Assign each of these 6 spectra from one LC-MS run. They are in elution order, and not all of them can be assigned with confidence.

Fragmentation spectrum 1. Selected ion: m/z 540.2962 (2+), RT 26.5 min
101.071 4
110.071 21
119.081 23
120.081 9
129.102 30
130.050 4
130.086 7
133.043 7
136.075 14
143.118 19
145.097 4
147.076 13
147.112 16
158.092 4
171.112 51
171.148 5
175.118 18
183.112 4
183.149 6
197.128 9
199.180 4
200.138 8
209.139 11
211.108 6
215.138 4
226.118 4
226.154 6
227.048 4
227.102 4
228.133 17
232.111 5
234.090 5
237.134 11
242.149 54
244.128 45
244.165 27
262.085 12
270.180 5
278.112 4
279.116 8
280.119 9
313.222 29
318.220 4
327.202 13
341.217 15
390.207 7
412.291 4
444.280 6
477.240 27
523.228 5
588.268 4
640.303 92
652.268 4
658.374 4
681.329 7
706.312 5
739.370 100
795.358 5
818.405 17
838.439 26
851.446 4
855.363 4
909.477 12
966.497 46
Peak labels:
175.118  y1
390.207  y4
477.240  y5
640.303  y6
739.370  y7
838.439  y8
909.477  y9
966.497  y10
171.112  b2
242.149  b3
341.217  b4
158.092  y1-NH3
143.118  a2
313.222  a4
228.133  int. GAV
270.180  int. AVV
327.202  int. GAVV
136.075  Imm-Y
Assignment: IGAVVYSSGAR
Confidence: 99%
Other candidates: -
PTMs: none | Monoisotopic mass: 1078.5771 Da | Matched intensity: 57%

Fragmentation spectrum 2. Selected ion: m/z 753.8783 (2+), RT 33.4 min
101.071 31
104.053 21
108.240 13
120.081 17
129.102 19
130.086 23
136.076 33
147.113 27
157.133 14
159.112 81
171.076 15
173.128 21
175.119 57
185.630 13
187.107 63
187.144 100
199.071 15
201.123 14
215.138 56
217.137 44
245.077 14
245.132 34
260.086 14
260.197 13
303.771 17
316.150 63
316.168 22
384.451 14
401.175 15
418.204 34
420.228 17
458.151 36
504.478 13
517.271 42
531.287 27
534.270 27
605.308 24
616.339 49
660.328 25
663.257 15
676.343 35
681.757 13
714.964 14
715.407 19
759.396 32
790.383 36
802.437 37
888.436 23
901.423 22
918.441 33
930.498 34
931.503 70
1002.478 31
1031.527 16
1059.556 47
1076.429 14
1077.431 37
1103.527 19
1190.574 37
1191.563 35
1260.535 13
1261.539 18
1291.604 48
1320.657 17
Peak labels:
175.119  y1
418.204  y3
531.287  y4
660.328  y5
759.396  y6
888.436  y7
1002.478  y8
1103.527  y9
1190.574  y10
1291.604  y11
215.138  b2
401.175  y3-NH3
187.144  a2
Assignment: TLTSTNEVELENR via the M+1 peak
Confidence: 99%
Other candidates: -
PTMs: none | Monoisotopic mass: 1504.7369 Da | Matched intensity: 27%

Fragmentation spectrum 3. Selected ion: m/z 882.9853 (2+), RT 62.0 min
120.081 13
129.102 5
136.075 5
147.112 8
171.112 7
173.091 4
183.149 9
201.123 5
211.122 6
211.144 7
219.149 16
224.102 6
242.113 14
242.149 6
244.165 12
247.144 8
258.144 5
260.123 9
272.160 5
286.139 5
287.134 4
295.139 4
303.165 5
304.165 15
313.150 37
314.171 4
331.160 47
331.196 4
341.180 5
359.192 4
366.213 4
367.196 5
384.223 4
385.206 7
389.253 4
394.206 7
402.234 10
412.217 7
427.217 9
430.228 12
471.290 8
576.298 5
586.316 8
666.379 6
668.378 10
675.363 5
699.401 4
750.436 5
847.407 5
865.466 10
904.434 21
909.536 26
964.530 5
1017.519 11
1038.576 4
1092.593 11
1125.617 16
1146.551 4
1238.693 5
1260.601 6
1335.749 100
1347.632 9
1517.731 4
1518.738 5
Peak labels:
147.112  y1
244.165  y2
471.290  y4
586.316  y5
699.401  y6
909.536  y8
1038.576  y9
1125.617  y10
1238.693  y11
1335.749  y12
668.378  y12(2+)
260.123  b3
331.160  b4
430.228  b5
129.102  y1-H2O
242.113  b3-H2O
313.150  b4-H2O
412.217  b5-H2O
303.165  a4
402.234  a5
171.112  int. AV
173.091  int. TA
183.149  int. PL-CO
201.123  int. LS
211.144  int. PL
272.160  int. TAV
359.192  int. STAV
427.217  int. PLSE
666.379  int. PILDVQ
Assignment: ASTAVPLSEPILDVQPK
Confidence: 99%
Other candidates: -
PTMs: none | Monoisotopic mass: 1763.9669 Da | Matched intensity: 62% | Peptide ends: one end was not made by the enzyme

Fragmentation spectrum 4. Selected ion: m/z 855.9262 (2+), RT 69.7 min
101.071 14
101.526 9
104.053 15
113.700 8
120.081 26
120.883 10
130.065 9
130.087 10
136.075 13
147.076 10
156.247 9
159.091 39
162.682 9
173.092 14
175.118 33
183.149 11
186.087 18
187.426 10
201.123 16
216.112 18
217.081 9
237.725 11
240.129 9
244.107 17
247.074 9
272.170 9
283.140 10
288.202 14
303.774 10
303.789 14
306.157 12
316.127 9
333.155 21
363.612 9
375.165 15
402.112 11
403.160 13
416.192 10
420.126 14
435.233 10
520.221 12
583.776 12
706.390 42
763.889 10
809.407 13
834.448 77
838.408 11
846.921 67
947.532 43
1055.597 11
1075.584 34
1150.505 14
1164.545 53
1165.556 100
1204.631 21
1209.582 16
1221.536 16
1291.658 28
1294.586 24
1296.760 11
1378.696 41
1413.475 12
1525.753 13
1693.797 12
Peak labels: no assignments
Assignment: unidentified

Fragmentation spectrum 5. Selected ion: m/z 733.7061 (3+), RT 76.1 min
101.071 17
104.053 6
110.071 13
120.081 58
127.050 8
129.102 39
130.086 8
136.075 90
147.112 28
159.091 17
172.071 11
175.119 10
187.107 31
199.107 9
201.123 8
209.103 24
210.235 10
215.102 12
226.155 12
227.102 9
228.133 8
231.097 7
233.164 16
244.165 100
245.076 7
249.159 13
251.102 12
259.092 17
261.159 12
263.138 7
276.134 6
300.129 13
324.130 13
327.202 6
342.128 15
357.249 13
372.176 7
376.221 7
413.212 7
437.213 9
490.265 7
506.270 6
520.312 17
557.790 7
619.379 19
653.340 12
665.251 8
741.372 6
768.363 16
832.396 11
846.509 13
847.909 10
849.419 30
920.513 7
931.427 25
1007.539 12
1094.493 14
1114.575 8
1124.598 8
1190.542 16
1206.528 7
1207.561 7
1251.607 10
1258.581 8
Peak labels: no assignments
Assignment: unassigned

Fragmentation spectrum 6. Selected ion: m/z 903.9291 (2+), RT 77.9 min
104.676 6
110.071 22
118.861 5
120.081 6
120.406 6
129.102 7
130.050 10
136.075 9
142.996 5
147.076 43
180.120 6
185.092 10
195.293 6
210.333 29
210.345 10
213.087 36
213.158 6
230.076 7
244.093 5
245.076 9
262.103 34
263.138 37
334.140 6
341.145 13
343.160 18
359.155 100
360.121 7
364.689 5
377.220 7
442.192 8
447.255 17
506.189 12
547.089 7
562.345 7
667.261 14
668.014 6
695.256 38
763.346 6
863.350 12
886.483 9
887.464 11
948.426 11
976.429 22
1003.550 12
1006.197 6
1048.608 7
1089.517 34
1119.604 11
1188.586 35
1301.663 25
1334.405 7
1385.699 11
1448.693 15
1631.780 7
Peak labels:
147.076  y1
262.103  y2
359.155  y3
506.189  y4
695.256  b5
863.350  b7
976.429  b8
1089.517  b9
1188.586  b10
1301.663  b11
1448.693  b12
130.050  y1-NH3
244.093  y2-H2O
245.076  y2-NH3
341.145  y3-H2O
442.192  y4-CH4SO
667.261  a5
185.092  int. PD-CO
213.087  int. PD
213.158  int. LV
360.121  int. M(+15.99)PD
110.071  Imm-H
Assignment: C(+39.99)WDLHPAILVIM(+15.99)PDQ
Confidence: 70%
Other candidates: other (30%)

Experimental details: Sample source (organism): Actinia fragacea. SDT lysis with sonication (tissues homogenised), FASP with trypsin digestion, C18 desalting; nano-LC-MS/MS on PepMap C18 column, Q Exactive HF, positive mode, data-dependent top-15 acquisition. The sample: material: nematocysts; extract: SDT buffer protein extract, trypsin digest. Proteolysis was carried out with trypsin. Acquired on Q Exactive HF.